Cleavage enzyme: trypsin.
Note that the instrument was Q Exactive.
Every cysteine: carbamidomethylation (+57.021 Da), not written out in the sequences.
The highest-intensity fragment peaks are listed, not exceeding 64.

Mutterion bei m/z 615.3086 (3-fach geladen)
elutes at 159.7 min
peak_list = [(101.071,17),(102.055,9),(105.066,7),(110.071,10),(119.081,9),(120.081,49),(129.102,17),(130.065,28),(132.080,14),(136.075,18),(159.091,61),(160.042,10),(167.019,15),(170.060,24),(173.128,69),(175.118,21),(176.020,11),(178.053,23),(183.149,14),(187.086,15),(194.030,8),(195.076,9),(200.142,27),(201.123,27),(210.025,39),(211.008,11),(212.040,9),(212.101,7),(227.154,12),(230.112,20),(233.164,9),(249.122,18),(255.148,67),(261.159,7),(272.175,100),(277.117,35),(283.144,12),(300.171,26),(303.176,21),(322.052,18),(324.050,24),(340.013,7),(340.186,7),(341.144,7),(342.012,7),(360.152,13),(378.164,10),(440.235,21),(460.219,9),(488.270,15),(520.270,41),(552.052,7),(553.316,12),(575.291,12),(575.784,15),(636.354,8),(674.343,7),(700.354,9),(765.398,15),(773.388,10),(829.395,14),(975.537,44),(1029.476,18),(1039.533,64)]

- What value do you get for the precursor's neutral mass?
  Applying (m/z − 1.00728) × 3 yields 1842.904 Da.

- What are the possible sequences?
  WLFETQPLEM[Oxidation]IHQR (99%)

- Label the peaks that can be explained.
  101.071 = immonium Q | 102.055 = immonium E | 110.071 = immonium H | 120.081 = immonium F | 159.091 = immonium W | 175.118 = y1 | 272.175 = a2 | 300.171 = b2 | 303.176 = y2 | 340.186 = int PLE | 360.152 = int FET-H2O | 378.164 = int FET | 440.235 = y3 | 488.270 = y8-CH4SO++ | 520.270 = y8++ | 553.316 = y4 | 575.291 = y9-H2O++ | 575.784 = y9-NH3++ | 636.354 = y5-CH4SO | 700.354 = y5 | 765.398 = y6-CH4SO | 829.395 = y6 | 975.537 = y8-CH4SO | 1039.533 = y8